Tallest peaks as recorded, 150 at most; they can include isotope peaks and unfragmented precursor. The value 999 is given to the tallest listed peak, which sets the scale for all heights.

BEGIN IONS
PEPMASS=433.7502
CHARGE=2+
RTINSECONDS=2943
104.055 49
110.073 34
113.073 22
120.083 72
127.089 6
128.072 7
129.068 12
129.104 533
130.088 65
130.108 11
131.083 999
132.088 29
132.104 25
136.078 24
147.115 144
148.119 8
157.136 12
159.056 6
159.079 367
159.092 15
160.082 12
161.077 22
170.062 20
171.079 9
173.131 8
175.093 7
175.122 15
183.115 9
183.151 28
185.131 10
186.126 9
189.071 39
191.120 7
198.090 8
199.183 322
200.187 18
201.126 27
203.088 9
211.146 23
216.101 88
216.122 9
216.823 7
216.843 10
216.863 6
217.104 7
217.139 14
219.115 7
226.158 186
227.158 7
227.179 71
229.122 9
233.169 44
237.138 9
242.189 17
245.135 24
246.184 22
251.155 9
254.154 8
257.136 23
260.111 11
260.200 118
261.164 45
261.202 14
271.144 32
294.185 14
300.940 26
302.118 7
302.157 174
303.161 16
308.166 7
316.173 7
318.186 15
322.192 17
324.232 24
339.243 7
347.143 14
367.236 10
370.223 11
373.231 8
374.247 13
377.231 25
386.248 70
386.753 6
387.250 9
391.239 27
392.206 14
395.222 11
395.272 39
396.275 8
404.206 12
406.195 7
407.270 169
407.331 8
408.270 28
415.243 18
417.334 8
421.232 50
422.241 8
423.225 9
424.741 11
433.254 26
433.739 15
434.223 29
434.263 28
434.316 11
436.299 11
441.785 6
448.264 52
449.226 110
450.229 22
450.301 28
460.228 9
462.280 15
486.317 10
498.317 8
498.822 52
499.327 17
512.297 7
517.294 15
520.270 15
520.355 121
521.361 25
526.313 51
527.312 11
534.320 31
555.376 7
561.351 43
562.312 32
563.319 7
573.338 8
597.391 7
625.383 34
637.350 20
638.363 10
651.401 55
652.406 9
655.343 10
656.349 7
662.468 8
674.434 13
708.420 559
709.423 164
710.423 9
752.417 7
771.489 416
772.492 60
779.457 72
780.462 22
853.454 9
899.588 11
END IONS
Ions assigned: 147.115 is y1 +K; 260.200 is y2 +L; 407.270 is y3 +F; 520.355 is y4 +I; 651.401 is y5 +M; 708.420 is y6 +G; 779.457 is y7 +A; 159.079 is b2 +SA; 216.101 is b3 +G; 347.143 is b4 +M; 460.228 is b5 +I; 129.104 is y1-H2O; 130.088 is y1-NH3; 242.189 is y2-H2O; 198.090 is b3-H2O; 131.083 is a2; 424.741 is p-H2O++; 129.068 is int. AG; 161.077 is int. GM-CO; 189.071 is int. GM; 217.139 is int. MI-CO; 233.169 is int. IF-CO; 245.135 is int. MI; 260.111 is int. AGM; 261.164 is int. IF; 302.157 is int. GMI; 374.247 is int. IFL; 392.206 is int. MIF; 449.226 is int. GMIF; 104.055 is imm(M); 120.083 is imm(F); 130.108 is y1-H2O isotope; 132.088 is a2 isotope; 148.119 is y1 isotope; 160.082 is b2 isotope; 261.202 is y2 isotope; 303.161 is int. GMI isotope; 408.270 is y3 isotope; 450.229 is int. GMIF isotope; 521.361 is y4 isotope; 652.406 is y5 isotope; 709.423 is y6 isotope; 710.423 is y6 2nd isotope; 780.462 is y7 isotope
Best match: SAGMIFLK (near certain)
Modifications: none
Formula: C40H67N9O10S
Monoisotopic mass: 865.4732 Da
Precursor mass error: +14.6 ppm
Intensity explained: 62%
Bond coverage: 7 of 7
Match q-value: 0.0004
Neutral mass: 865.486 Da
Termini: one end was not made by the enzyme
Stretches of unproven order: none

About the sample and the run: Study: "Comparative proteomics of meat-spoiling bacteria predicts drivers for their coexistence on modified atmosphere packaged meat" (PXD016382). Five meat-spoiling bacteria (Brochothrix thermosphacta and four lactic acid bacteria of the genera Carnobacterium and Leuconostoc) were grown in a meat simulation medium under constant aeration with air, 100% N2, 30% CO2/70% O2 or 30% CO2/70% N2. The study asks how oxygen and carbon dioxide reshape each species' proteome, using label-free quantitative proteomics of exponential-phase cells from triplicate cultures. Proteolytic enzyme: trypsin. Recorded with HCD fragmentation (instrument: Q Exactive HF-X).